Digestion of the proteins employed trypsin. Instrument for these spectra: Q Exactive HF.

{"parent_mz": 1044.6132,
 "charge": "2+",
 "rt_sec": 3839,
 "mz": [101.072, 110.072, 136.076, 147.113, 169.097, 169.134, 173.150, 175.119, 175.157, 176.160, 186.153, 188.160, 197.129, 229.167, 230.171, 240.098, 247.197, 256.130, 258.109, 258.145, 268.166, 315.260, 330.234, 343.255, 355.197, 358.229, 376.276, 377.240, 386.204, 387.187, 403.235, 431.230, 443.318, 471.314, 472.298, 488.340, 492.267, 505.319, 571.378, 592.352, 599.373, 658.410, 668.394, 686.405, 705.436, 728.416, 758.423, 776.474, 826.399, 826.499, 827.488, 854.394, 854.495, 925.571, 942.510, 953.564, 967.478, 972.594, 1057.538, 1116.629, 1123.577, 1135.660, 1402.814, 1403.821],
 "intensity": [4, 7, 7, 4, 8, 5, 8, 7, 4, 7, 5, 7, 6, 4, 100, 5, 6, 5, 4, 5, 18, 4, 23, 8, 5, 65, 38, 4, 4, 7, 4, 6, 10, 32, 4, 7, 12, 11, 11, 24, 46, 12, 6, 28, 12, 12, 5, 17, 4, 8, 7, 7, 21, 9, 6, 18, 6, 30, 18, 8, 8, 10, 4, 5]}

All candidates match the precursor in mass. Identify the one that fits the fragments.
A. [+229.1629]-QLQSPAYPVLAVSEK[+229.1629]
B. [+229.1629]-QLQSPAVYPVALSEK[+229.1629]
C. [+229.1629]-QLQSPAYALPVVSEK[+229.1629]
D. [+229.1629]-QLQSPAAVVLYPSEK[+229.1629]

B

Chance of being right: 0.99
Fragment annotation:
376.276 → y1
505.319 → y2
592.352 → y3
705.436 → y4
776.474 → y5
972.594 → y7
1135.660 → y8
1402.814 → y11
358.229 → b1
471.314 → b2
599.373 → b3
686.405 → b4
854.495 → b6
953.564 → b7
1116.629 → b8
668.394 → b4-H2O
330.234 → a1
443.318 → a2
571.378 → a3
658.410 → a4
826.499 → a6
925.571 → a7
169.097 → internal PA
169.134 → internal PV-CO
197.129 → internal PV
256.130 → internal SPA
268.166 → internal PAV
355.197 → internal SPAV
431.230 → internal PAVY
101.072 → Imm-Q
136.076 → Imm-Y
230.171 → cleaved tag
1403.821 → y11 isotope